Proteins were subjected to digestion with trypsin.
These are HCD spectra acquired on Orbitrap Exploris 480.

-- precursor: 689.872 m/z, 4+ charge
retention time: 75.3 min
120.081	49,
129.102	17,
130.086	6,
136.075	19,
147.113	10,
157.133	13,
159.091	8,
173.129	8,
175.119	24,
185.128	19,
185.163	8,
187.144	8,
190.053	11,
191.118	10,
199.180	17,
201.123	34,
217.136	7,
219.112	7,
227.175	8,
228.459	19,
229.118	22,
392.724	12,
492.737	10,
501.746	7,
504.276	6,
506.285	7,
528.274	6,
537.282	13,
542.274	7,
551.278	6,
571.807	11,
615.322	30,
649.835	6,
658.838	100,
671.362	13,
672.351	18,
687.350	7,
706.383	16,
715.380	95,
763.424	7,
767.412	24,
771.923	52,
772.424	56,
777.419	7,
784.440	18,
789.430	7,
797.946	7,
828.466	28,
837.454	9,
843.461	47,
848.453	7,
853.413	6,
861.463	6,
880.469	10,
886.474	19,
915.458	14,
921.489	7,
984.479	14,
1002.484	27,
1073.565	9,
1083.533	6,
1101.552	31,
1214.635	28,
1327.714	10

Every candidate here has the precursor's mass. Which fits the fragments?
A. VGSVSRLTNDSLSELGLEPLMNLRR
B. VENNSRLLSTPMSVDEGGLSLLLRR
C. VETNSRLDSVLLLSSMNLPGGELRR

Answer: C
b and y ions matched: 5 for A, 5 for B and 22 for C.

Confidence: firm, 99%
Labelled peaks: y1 175.119, y7 784.440, y7++ 392.724, y9++ 506.285, y10++ 571.807, y11++ 615.322, y12++ 658.838, y13++ 715.380, y14++ 771.923, y15++ 828.466, y23+++ 843.461, y24+++ 886.474, b2 229.118, b6 687.350, b8 915.458, b9 1002.484, b9++ 501.746, b10 1101.552, b10++ 551.278, b11 1214.635, b12 1327.714, b24+++ 861.463, y7-NH3 767.412, y12-H2O++ 649.835, y13-H2O++ 706.383, b9-H2O 984.479, b9-H2O++ 492.737, b10-H2O 1083.533, b10-H2O++ 542.274, a2 201.123, LL-CO internal 199.180, LL internal 227.175, y14++ isotope 772.424